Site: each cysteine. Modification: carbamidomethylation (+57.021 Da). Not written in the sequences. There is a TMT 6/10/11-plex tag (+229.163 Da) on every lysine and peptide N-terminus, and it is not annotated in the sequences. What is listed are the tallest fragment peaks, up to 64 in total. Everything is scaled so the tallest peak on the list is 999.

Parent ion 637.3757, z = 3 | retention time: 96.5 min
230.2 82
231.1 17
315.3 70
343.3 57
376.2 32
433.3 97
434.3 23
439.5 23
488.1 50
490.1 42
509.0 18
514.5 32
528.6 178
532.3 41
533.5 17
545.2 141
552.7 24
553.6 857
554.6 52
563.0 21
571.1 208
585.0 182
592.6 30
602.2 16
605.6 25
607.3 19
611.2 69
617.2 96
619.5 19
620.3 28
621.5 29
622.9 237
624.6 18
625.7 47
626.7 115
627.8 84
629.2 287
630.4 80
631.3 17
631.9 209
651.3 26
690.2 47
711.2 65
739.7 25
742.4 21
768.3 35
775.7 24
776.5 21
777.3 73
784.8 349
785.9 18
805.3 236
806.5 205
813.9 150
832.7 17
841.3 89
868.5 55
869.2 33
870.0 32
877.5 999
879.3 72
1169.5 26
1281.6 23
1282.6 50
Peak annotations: -
Assignment: unknown
Neutral mass: 1909.105 Da

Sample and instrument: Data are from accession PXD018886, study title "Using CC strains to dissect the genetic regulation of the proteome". Taxon: Mus musculus. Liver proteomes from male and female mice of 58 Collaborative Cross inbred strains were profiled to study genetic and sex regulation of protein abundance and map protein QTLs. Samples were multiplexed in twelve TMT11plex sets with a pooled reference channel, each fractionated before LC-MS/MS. Enzyme: trypsin. Instrument: Orbitrap Fusion Lumos, CID. MS2 resolution: low (0.5 m/z tolerance).